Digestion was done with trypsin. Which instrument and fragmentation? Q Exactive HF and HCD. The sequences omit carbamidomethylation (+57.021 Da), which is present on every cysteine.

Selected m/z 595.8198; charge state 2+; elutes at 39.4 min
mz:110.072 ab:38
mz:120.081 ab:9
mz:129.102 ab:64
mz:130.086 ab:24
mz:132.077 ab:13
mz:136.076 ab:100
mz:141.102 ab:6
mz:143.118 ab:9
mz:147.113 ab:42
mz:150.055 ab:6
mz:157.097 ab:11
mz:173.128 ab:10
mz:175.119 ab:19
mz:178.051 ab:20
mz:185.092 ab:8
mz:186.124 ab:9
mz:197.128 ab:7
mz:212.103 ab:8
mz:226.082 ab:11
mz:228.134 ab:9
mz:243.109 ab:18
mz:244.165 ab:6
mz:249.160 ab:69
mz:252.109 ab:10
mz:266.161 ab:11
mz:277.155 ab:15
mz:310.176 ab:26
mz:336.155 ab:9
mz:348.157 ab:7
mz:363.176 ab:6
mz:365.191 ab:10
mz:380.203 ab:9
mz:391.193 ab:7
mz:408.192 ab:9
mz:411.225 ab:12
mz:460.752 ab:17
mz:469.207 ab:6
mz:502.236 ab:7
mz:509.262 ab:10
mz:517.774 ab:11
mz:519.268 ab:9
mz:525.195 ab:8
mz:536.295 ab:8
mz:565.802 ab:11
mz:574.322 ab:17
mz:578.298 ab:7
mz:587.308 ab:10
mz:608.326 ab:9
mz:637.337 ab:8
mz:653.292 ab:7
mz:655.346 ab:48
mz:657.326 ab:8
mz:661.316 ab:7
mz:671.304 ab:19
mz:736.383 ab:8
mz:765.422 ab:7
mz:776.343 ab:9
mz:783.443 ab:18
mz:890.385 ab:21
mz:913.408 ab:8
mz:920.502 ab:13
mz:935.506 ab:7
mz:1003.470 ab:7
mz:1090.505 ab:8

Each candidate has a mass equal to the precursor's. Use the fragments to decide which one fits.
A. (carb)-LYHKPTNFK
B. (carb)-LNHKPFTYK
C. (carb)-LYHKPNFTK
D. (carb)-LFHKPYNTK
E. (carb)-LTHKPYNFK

B: (carb)-LNHKPFTYK.

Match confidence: 90%
Assigned peaks: 110.072 Imm-H | 120.081 Imm-F | 129.102 a1+ | 130.086 y1-NH3+ | 136.076 Imm-Y | 147.113 y1+ | 157.097 b1+ | 252.109 int. NH | 266.161 int. HK | 310.176 y2+ | 380.203 a3+ | 411.225 y3+ | 460.752 y7++ | 509.262 y8-NH3++ | 517.774 y8++ | 519.268 b4-NH3+ | 536.295 b4+ | 587.308 p-NH3++ | 637.337 y5-H2O+ | 655.346 y5+ | 765.422 y6-H2O+ | 783.443 y6+ | 920.502 y7+